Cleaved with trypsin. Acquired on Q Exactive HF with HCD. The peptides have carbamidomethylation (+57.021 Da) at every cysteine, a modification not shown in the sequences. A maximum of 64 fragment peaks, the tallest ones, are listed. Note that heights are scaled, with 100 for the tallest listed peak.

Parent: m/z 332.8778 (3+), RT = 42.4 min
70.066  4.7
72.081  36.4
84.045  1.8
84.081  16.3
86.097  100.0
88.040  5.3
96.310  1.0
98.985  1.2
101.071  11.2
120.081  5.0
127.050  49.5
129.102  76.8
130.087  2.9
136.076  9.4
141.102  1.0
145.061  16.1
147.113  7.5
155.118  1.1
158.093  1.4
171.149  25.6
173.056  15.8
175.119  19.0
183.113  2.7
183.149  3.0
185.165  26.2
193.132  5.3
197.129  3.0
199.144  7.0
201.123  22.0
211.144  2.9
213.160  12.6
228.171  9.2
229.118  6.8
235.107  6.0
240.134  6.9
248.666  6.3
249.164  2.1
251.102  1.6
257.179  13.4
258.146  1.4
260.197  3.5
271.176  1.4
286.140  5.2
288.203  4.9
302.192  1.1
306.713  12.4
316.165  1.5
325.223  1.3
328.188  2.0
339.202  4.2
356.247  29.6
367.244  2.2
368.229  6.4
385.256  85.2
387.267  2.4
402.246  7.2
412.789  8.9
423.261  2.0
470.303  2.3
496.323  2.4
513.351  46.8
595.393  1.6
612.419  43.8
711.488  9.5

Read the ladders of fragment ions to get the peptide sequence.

The precursor's neutral mass is 995.612 Da, given m/z 332.8778 and charge 3+.

y ions, from the C-terminus, starting at water plus a proton (19.018):
y1 175.119: +156.101 = R
y2 288.203: +113.084 = L/I
y3 385.256: +97.053 = P
y4 513.351: +128.095 = K
y5 612.419: +99.068 = V
y6 711.488: +99.069 = V
From the final y ion to the whole peptide (MH+): 285.13 = a gap consistent with E + R, or V + W

b ladder (N-terminus first), start = proton (1.007):
b2 173.056: +172.049 = a gap consistent with D + G
b3 286.140: +113.084 = L/I

The steps fix [gap 172.049]LVVKPLR, where a mass stands for residues that they leave open. L stands for leucine or isoleucine, which have the same mass.

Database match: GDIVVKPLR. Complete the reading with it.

GD weighs 172.048, for the gap of 172.049.
Calculated mass 995.613 Da; observed 995.612 Da.

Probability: 0.99
Marked peaks: 86.097 is imm. L/I | 385.256 is y3 | 513.351 is y4 | 612.419 is y5 | 72.081 is imm. V | 356.247 is y6(2+) | 185.165 is internal IV-CO | 171.149 is internal VV-CO | 201.123 is internal DI-CO | 175.119 is y1 | 84.081 is imm. K-NH3 | 145.061 is a2 | 173.056 is b2 | 257.179 is y4(2+) | 213.160 is internal IV | 306.713 is y5(2+) | 711.488 is y6 | 228.171 is internal VK | 412.789 is y7(2+) | 199.144 is internal VV | 229.118 is internal DI | 368.229 is y3-NH3 | 248.666 is y4-NH3(2+) | 88.040 is imm. D | 193.132 is y3(2+) | 286.140 is b3 | 288.203 is y2 | 70.066 is imm. P | 183.149 is internal PL-CO | 211.144 is internal PL | 496.323 is y4-NH3 | 470.303 is y8(2+) | 367.244 is y3-H2O | 328.188 is internal DIV | 595.393 is y5-NH3 | 258.146 is a3 | 271.176 is y2-NH3 | 158.093 is y1-NH3 | 325.223 is internal VKP